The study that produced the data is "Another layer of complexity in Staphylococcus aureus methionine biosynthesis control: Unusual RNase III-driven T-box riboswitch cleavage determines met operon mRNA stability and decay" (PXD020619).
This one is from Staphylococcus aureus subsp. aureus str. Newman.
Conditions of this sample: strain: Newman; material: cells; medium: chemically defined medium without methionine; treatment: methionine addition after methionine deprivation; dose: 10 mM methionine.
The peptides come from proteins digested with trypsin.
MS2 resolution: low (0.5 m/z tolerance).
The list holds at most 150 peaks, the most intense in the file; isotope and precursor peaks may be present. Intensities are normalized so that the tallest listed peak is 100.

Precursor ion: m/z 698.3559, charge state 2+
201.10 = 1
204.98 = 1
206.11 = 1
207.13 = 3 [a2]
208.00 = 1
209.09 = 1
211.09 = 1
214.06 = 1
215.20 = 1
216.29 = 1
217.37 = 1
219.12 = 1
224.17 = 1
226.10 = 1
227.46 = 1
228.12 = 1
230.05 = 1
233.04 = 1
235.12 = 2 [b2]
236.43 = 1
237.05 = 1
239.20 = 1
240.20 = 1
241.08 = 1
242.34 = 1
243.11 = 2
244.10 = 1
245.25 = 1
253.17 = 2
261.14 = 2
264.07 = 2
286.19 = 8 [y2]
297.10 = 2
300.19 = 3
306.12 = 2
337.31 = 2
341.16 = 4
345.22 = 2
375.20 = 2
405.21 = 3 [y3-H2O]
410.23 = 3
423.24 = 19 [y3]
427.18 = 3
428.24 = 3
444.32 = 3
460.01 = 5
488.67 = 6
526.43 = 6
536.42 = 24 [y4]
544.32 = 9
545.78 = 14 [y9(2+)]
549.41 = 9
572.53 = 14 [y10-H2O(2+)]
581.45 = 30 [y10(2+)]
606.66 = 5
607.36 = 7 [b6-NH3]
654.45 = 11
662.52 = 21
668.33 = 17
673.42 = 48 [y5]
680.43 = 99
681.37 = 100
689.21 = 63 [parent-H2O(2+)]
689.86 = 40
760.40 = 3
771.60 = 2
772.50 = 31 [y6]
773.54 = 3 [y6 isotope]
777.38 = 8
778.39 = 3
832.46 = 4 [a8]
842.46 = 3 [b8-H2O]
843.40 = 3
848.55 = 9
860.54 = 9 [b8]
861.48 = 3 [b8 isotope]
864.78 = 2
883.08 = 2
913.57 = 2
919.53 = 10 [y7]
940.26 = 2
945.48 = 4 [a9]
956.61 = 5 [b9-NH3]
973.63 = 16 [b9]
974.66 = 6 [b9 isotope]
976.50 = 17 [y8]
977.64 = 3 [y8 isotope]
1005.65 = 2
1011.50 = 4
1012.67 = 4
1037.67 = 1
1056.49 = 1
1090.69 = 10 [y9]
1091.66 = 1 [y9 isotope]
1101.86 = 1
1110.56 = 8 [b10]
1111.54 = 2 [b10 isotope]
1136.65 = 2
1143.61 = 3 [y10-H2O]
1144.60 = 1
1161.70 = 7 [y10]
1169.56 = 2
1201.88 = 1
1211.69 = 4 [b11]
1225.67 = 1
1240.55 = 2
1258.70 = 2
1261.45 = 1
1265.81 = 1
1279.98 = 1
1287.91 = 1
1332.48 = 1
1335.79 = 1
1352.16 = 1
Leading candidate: AYANGFVHLHTR(+10.01), highly likely
Mods: a heavy SILAC label on R12; Molecular formula: C57[13C]6H92N16[15N]4O16; Mass error: -7.9 ppm; Matched intensity: 47%; Bond coverage: 10 of 11; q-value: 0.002; Precursor neutral mass: 1394.697 Da; Order taken from the database: A1-Y2